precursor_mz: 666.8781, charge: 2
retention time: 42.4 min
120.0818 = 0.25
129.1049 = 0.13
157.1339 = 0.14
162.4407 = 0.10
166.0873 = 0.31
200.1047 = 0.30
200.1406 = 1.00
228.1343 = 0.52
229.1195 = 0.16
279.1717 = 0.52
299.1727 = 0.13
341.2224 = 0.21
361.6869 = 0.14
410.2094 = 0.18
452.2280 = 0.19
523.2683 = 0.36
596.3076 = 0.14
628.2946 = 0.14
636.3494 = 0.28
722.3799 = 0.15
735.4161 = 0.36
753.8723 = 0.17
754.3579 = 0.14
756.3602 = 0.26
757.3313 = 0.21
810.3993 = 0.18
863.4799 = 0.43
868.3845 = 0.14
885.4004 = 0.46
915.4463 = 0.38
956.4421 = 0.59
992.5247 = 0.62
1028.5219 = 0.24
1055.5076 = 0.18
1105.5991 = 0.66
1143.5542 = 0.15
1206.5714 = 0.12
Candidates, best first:
1. NILEQVLAGGYR	high
PTMs: none
Elemental formula: C59H97N17O18
Calculated monoisotopic mass: 1331.7197 Da
Bonds covered: 7 of 11
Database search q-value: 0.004
Measured neutral mass: 1331.742 Da
Residues the ladder does not order: N1-I2, G9-R12
Ions assigned: a2 (200.14); b2 (228.13); int(LAGG) (299.17); b3 (341.22); y4 (452.23); y5 (523.27); y6 (636.35); y7 (735.42); y8 (863.48); y9 (992.52); y10 (1105.60)

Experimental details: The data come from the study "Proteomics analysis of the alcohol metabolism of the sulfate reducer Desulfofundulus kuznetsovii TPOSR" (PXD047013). Sample organism: Desulfofundulus sp. TPOSR. Digested with trypsin. The instrument in this experiment was Orbitrap Exploris 480; ions were fragmented by HCD.